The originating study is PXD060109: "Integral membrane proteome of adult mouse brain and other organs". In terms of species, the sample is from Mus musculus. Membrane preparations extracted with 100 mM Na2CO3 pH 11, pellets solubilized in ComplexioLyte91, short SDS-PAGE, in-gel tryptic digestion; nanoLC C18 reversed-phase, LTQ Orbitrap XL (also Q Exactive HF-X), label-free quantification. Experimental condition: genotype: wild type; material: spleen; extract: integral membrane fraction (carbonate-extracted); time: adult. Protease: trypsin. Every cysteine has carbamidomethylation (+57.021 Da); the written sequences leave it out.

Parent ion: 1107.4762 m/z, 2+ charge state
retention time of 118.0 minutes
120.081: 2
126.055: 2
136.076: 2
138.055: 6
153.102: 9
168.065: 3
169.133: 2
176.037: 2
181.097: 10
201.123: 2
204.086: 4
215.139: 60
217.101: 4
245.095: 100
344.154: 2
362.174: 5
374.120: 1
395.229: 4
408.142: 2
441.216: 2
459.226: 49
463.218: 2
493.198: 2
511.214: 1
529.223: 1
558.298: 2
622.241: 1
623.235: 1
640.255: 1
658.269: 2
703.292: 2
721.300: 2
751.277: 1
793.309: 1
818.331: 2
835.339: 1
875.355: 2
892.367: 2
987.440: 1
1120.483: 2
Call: VTFDEENGLDEYDEVPM[+15.9949]PV
Certainty: confident
Modifications: oxidation on M17; Theoretical neutral mass: 2212.9358 Da; Mass error: +0.9 ppm; Bonds covered: 10 of 18; Taxon: Mus musculus; Measured neutral mass: 2212.938 Da
Matched peaks: imm(F) 120.081, imm(Y) 136.076, b2 201.123, y2 215.139, int(PM[+15.9949]-CO) 217.101, int(PM[+15.9949]) 245.095, y3 362.174, int(DEE) 374.120, y4-CH4SO 395.229, int(DEY) 408.142, y4-H2O 441.216, y4 459.226, b4 463.218, y5 558.298, b6-H2O 703.292, b6 721.300, b7 835.339, b8 892.367, b9-H2O 987.440, b10 1120.483